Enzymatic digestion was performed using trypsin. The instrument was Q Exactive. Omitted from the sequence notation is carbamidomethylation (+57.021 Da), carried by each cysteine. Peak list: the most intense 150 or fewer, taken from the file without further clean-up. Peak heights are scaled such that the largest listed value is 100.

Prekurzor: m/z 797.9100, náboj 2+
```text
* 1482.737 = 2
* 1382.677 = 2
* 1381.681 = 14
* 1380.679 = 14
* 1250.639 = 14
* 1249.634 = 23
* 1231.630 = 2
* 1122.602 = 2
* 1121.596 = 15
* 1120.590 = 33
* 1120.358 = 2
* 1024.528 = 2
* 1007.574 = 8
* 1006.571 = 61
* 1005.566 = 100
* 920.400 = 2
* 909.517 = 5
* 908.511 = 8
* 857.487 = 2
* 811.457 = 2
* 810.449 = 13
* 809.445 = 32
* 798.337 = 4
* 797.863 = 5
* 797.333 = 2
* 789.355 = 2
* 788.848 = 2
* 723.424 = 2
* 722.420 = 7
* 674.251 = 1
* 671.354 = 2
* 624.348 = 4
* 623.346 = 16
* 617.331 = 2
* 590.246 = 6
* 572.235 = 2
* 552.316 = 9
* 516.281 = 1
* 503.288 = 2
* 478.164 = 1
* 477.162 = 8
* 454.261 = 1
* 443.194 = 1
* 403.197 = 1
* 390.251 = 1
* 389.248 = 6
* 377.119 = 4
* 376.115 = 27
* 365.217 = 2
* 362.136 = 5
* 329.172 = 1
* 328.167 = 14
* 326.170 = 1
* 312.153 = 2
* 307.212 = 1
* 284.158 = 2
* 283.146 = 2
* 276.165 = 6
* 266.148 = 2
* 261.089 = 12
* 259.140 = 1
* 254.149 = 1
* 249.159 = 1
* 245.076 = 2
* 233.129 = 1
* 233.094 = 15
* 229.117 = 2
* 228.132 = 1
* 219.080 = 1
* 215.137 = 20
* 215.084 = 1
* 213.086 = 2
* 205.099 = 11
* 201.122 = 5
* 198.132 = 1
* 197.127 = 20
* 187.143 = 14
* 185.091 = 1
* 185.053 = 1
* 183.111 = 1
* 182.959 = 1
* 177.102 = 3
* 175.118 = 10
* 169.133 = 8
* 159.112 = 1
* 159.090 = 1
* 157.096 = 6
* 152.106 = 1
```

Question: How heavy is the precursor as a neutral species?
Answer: Take the m/z, subtract 1.00728, multiply what remains by 2, and you get 1593.805 Da.

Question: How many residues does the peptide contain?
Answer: The peptide has 14 residues.

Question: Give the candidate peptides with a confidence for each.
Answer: LTMEDPVSVAYITR
ID confidence: 0.99

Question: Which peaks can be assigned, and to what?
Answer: 175.118 [y1], 185.091 [int. DP-CO], 187.143 [a2], 197.127 [b2-H2O], 198.132 [b2-H2O+i], 205.099 [int. TM-CO], 213.086 [int. DP], 215.084 [int. TM-H2O], 215.137 [b2], 233.094 [int. TM], 245.076 [int. ED], 259.140 [y2-NH3], 261.089 [int. ME], 266.148 [int. PVS-H2O], 276.165 [y2], 284.158 [int. PVS], 312.153 [int. DPV], 328.167 [b3-H2O], 329.172 [b3-H2O+i], 362.136 [int. TME], 376.115 [int. MED], 377.119 [int. MED+i], 389.248 [y3], 390.251 [y3+i], 454.261 [int. PVSVA], 477.162 [int. TMED], 478.164 [int. TMED+i], 503.288 [y9²⁺], 552.316 [y4], 572.235 [b5-H2O], 590.246 [b5], 623.346 [y5], 624.348 [y5+i], 722.420 [y6], 723.424 [y6+i], 809.445 [y7], 810.449 [y7+i], 811.457 [y7+2i], 908.511 [y8], 909.517 [y8+i], 1005.566 [y9], 1006.571 [y9+i], 1007.574 [y9+2i], 1120.590 [y10], 1121.596 [y10+i], 1122.602 [y10+2i], 1231.630 [y11-H2O], 1249.634 [y11], 1250.639 [y11+i], 1380.679 [y12], 1381.681 [y12+i], 1382.677 [y12+2i]

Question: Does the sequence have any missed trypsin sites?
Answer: None were missed.

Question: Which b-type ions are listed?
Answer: b2 and b5.